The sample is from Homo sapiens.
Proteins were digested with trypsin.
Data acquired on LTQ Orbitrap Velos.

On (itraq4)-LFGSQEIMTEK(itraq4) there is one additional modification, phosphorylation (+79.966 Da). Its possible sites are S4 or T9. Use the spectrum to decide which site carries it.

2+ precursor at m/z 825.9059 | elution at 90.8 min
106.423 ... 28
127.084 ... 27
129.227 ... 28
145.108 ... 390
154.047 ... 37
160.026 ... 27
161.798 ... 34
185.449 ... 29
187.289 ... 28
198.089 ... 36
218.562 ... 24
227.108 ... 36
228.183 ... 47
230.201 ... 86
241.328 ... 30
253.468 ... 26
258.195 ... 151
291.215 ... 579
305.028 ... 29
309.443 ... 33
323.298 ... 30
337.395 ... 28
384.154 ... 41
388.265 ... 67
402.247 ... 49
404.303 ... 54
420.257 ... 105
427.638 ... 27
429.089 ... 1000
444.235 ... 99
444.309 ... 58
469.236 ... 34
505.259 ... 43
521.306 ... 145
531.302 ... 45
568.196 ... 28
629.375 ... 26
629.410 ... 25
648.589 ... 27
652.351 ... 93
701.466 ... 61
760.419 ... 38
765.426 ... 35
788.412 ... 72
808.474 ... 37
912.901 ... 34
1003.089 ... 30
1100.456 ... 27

The modified residue is S4: (itraq4)-LFGS(ph)QEIMTEK(itraq4). When tested against y3 at 521.306, y4 at 652.351 and y5 at 765.426, the placement at S4 holds and the placement at T9 does not.

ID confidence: very high
Assigned peaks:
291.215 y1
145.108 whole tag
258.195 b1
521.306 y3
420.257 y2
652.351 y4
230.201 a1
788.412 b6-H3PO4
402.247 y2-H2O
531.302 b4-H3PO4
765.426 y5